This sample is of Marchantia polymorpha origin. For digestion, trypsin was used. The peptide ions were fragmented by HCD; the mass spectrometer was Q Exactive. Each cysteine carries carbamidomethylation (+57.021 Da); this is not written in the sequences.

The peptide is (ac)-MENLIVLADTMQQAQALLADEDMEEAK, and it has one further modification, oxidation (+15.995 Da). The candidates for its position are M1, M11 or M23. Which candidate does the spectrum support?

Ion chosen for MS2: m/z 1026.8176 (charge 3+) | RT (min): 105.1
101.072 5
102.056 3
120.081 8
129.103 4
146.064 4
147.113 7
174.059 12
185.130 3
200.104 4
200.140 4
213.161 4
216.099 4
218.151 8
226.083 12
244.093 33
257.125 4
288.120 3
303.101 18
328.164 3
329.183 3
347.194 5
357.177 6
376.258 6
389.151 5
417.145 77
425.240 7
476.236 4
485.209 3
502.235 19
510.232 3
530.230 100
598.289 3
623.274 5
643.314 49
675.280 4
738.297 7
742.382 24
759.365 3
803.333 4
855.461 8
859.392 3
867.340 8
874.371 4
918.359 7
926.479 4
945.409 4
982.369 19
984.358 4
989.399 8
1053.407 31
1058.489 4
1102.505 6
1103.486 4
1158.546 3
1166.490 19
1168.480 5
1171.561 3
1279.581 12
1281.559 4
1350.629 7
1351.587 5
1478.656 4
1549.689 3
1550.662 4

A fit to y8 at 982.369, y9 at 1053.407 and y10 at 1166.490 is obtained with M23 and not with M11. It is M23, and not M1, that fits b3 at 417.145, b4 at 530.230 and b5 at 643.314. So it is M23: (ac)-MENLIVLADTMQQAQALLADEDM(ox)EEAK.

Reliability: 0.99
Fragment annotation:
101.072	imm Q
102.056	imm E
129.103	y1-H2O
146.064	a1
147.113	y1
174.059	b1
185.130	LA internal
200.104	QA internal
200.140	y2-H2O
213.161	IV internal
216.099	EN-CO internal
218.151	y2
226.083	EN-H2O internal
244.093	EN internal
257.125	QQ internal
288.120	ADT internal
303.101	b2
328.164	QQA internal
329.183	y3-H2O
347.194	y3
357.177	ENL internal
389.151	a3
417.145	b3
476.236	y4
502.235	a4
530.230	b4
623.274	y5
643.314	b5
738.297	y6
742.382	b6
855.461	b7
867.340	y7
982.369	y8
1053.407	y9
1103.486	y20-H2O^2
1166.490	y10
1279.581	y11